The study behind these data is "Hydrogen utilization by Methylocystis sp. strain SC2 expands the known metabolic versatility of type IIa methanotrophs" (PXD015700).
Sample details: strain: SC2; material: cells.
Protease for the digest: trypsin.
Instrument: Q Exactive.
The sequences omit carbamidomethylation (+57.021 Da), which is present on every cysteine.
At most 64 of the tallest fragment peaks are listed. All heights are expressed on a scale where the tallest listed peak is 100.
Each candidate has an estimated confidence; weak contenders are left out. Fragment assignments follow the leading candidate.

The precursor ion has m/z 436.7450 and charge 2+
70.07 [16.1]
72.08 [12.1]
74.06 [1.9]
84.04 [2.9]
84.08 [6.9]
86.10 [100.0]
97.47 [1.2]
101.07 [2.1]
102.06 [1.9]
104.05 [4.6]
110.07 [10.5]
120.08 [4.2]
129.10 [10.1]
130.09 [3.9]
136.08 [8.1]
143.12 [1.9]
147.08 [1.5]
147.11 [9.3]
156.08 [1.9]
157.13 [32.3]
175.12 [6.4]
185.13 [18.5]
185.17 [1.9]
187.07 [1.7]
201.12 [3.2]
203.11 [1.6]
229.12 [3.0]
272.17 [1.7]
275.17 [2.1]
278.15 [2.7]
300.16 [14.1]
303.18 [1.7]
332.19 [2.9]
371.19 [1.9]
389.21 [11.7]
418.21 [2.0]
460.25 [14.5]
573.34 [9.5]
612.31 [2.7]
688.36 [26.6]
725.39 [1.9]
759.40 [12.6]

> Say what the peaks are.
Imm-Q-17 84.04; Imm-K-17 84.08; Imm-L/I 86.10; Imm-Q 101.07; y1-18 129.10; y1-17 130.09; y1 147.11; a2 157.13; b2 185.13; internal-AD 187.07; internal-DL-28 201.12; internal-DL 229.12; y2 275.17; b3 300.16; y3 332.19; internal-ADLA 371.19; y4 389.21; y5 460.25; y6 573.34; y7 688.36; y8 759.40

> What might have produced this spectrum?
LADLAGGQK - 99%

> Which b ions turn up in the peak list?
b2 and b3.